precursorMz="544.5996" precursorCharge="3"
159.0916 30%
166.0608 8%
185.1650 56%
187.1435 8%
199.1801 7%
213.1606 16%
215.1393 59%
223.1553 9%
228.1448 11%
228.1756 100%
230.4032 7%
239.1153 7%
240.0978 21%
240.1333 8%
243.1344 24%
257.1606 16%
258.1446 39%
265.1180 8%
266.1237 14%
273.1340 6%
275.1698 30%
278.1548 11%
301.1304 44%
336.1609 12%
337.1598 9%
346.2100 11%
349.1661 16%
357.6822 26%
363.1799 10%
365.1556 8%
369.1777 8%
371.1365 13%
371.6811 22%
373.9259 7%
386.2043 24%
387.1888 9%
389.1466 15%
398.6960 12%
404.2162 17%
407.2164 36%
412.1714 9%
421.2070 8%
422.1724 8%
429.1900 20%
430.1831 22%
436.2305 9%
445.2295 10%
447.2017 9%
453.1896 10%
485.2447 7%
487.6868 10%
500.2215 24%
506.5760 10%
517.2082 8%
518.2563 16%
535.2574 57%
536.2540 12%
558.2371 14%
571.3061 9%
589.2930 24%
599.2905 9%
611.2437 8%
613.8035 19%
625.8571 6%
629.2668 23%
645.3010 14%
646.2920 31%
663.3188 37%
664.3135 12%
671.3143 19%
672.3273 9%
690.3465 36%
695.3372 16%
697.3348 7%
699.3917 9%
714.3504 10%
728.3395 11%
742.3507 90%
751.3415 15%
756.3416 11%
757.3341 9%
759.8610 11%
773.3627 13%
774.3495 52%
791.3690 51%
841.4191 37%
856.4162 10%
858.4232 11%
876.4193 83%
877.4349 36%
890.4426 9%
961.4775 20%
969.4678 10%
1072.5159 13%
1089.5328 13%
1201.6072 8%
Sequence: LEYHQAVQQMEQK
Posterior probability: 0.99
Not ruled out: none close
PTMs: none
Formula: C70H110N20O23S
Precursor error: -0.2 ppm
Intensity explained: 50%
Bond coverage: 11 of 12
Order not fixed by the main ion series: Q12-K13
Marked peaks: 215.1393 (a2), 243.1344 (b2), 257.1606 (y2-H2O), 258.1446 (y2-NH3), 266.1237 (internal HQ), 273.1340 (internal YH-CO), 275.1698 (y2), 301.1304 (internal YH), 336.1609 (b5++), 337.1598 (internal HQA), 371.1365 (internal QME-H2O), 371.6811 (b6++), 386.2043 (y3-H2O), 387.1888 (y3-NH3), 389.1466 (internal QME), 404.2162 (y3), 421.2070 (b7++), 429.1900 (internal YHQ), 436.2305 (internal HQAV), 485.2447 (b8++), 517.2082 (internal QQME), 535.2574 (y4), 613.8035 (y10++), 645.3010 (y5-H2O), 646.2920 (y5-NH3), 663.3188 (y5), 671.3143 (b5), 695.3372 (y11++), 742.3507 (b6), 751.3415 (y12-NH3++), 759.8610 (y12++), 773.3627 (y6-H2O), 774.3495 (y6-NH3), 791.3690 (y6), 841.4191 (b7), 890.4426 (y7), 961.4775 (y8), 969.4678 (b8), 1072.5159 (y9-NH3), 1089.5328 (y9)

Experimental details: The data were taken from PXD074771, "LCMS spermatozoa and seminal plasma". Organism(s): Equus caballus. Recorded for this sample: material: spermatozoa (semen pellet). Digestion protease: trypsin. Acquired on Q Exactive HF with HCD.